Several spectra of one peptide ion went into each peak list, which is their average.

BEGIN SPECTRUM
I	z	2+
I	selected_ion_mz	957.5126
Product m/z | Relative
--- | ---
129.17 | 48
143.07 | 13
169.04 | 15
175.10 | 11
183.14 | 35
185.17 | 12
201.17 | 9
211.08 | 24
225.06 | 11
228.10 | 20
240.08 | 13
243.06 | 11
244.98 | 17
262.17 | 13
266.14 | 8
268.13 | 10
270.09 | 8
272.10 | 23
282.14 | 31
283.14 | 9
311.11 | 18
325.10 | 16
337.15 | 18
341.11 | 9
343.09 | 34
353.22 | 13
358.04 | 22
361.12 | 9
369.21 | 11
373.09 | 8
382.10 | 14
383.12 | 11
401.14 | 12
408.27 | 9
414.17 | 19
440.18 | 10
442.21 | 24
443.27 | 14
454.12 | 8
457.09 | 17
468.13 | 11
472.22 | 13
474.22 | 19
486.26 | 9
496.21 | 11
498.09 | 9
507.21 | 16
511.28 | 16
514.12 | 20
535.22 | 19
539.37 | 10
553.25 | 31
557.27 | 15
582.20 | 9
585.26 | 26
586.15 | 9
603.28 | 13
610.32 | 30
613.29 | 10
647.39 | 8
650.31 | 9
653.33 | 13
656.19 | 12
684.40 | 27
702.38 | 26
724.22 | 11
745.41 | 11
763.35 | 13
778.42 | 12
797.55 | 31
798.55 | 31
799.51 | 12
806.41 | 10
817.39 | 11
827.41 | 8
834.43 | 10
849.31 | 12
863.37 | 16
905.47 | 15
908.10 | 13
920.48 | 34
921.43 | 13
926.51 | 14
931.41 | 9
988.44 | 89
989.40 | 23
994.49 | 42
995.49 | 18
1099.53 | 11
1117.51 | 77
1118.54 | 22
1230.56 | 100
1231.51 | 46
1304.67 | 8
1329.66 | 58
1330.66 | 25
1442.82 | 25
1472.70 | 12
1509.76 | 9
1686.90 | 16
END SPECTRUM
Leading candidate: VKDELVLEGNDVELVSR - 0.99
Mods: none
Elemental formula: C82H140N22O30
Theoretical neutral mass: 1913.0106 Da
Explained intensity: 45%
Cleavages seen: 16 of 16
Residues whose order the peaks leave open: none
Ions assigned:
* 175.10 = y1
* 211.08 = b2-NH3
* 228.10 = b2
* 262.17 = y2
* 325.10 = b3-H2O
* 343.09 = b3
* 361.12 = y3
* 454.12 = b4-H2O
* 472.22 = b4
* 474.22 = y4
* 557.27 = a5
* 585.26 = b5
* 586.15 = b5 isotope
* 603.28 = y5
* 684.40 = b6
* 702.38 = y6
* 797.55 = b7
* 817.39 = y7
* 908.10 = y16²⁺
* 926.51 = b8
* 931.41 = y8
* 988.44 = y9
* 989.40 = y9 isotope
* 1099.53 = y10-H2O
* 1117.51 = y10
* 1118.54 = y10 isotope
* 1230.56 = y11
* 1231.51 = y11 isotope
* 1329.66 = y12
* 1330.66 = y12 isotope
* 1442.82 = y13
* 1686.90 = y15

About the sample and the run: Origin (species): Zea mays. Fragmentation by HCD. Fragment masses are of low resolution, good to about 0.5 m/z.